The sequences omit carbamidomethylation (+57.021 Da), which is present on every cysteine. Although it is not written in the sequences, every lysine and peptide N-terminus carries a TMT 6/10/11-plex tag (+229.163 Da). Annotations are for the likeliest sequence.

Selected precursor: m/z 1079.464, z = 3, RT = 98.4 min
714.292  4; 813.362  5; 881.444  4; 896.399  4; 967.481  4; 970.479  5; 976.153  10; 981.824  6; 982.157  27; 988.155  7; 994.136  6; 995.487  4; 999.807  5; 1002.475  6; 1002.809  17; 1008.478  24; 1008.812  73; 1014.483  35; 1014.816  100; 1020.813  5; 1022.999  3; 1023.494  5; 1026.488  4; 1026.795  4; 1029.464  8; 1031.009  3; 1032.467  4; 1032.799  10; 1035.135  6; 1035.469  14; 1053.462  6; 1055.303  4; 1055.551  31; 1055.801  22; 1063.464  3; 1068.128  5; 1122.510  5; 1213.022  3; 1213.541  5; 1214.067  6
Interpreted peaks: y6 (995.49); b4 (714.29); b5 +V (813.36); b6-H3PO4 (896.40)
Proposed peptides:
#1 TTS[+79.9663]DVT[+79.9663]TTNS[+79.9663]YEKDENMMNK | 0.10
#2 TTS[+79.9663]DVT[+79.9663]TT[+79.9663]NSYEKDENMMNK | 0.05
#3 TT[+79.9663]SDVT[+79.9663]TTNS[+79.9663]YEKDENMMNK | 0.05
#4 TTS[+79.9663]DVT[+79.9663]T[+79.9663]TNSYEKDENMMNK | 0.05
Localization is not certain.
Observed mass: 3235.370 Da

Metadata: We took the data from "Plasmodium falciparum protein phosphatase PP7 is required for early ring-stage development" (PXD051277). Organism of origin: Plasmodium falciparum 3D7. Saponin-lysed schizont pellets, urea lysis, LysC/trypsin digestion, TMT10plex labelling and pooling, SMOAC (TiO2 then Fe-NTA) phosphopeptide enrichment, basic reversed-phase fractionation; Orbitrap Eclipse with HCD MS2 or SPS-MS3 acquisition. Sample details: strain: 3D7 DiCre PP7-HA:loxP; material: schizonts (saponin-lysed parasite pellet); medium: RPMI 1640 with Albumax II in human erythrocytes; extract: SMOAC phosphopeptide enrichment, basic reversed-phase fractionation; tmt channels: vehicle (DMSO) vs rapamycin-induced PP7 disruption, 5 each; fraction: fraction 4. Protease for the digest: trypsin. Acquisition details: instrument Orbitrap Eclipse, fragmentation CID.